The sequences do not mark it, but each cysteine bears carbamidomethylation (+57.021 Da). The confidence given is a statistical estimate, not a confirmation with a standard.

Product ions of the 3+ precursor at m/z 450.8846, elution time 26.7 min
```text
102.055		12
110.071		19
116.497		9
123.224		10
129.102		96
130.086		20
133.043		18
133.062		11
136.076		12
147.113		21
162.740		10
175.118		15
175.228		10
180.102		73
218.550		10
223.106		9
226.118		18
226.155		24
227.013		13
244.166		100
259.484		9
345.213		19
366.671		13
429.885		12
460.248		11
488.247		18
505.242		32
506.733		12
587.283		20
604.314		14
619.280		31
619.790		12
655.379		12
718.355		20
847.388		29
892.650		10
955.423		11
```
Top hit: LM[Oxidation]DKENVCTPK (confidence 99%)
Modified residues: oxidation on M2; Molecular formula: C55H95N15O20S2; Monoisotopic mass: 1349.6319 Da; Explained intensity: 60%; Cleavages seen: 9 of 10; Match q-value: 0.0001; Protein: Maternal embryonic leucine zipper kinase (Melk, Q61846); Protein's organism: Mus musculus; Neutral mass: 1349.632 Da; Stretches of unproven order: M2-D3
Peak labels: 102.06 (immonium E); 129.10 (y1-H2O+); 130.09 (y1-NH3+); 133.04 (immonium C(cam)); 147.11 (y1+); 226.16 (y2-H2O+); 244.17 (y2+); 345.21 (y3+); 488.25 (y8++); 505.24 (y4+); 587.28 (y5-NH3+); 604.31 (y5+); 619.28 (y10++); 718.36 (y6+); 847.39 (y7+)

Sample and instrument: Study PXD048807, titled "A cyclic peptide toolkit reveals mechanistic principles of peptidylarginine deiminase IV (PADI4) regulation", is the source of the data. In terms of species, the sample is from Mus musculus. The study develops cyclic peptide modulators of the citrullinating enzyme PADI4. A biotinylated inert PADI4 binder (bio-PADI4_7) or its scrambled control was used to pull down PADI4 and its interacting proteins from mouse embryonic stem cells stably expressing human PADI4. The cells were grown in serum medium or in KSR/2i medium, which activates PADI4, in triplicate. Sample details: strain: E14 mouse embryonic stem cells; material: cell lysate; genotype: stable expression of human PADI4; extract: cyclic peptide pull-down. The protease here was trypsin. For these measurements the instrument was Q Exactive and fragmentation was done by HCD.